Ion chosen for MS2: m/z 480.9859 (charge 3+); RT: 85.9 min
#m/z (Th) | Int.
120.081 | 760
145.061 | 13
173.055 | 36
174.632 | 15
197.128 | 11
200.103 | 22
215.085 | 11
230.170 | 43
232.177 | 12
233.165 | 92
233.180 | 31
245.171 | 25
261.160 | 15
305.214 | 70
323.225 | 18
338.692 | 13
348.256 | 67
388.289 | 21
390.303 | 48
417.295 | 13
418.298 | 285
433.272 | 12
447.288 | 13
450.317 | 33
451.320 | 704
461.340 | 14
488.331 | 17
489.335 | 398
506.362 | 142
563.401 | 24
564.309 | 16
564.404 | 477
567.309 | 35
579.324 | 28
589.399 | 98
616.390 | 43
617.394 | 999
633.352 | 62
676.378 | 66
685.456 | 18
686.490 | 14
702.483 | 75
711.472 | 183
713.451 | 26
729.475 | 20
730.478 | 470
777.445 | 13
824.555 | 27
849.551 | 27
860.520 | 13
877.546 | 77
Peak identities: 451.320 y1+, 564.404 y2+, 711.472 y3+, 824.555 y4+, 418.298 b1+, 489.335 b2+, 617.394 b3+, 730.478 b4+, 877.546 b5+, 713.451 b4-NH3+, 860.520 b5-NH3+, 390.303 a1+, 461.340 a2+, 589.399 a3+, 702.483 a4+, 849.551 a5+, 200.103 int AQ, 233.165 int LF-CO, 261.160 int LF, 120.081 imm(F), 305.214 cleaved tag
Peptide: (tmtpro)-LAQLFIK(tmtpro) (99%)
Modified residues: a TMTpro tag on the N-terminus and a TMTpro tag on K7
Precursor error: -0.2 ppm
Bond coverage: 6 of 6
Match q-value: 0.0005
Precursor neutral mass: 1439.936 Da

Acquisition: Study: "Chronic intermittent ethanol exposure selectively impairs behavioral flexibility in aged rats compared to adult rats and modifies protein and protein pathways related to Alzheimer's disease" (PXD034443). Sample: Rattus norvegicus. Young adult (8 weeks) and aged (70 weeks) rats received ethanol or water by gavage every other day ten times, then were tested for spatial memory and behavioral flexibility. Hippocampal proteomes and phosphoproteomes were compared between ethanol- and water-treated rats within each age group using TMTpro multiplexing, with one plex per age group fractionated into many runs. Conditions of this sample: material: hippocampus; time: aged (70 weeks old at start); tmt mix: ethanol gavage and water gavage rats; fraction: 17. The peptides come from proteins digested with trypsin. The experiment used Q Exactive HF as its mass spectrometer.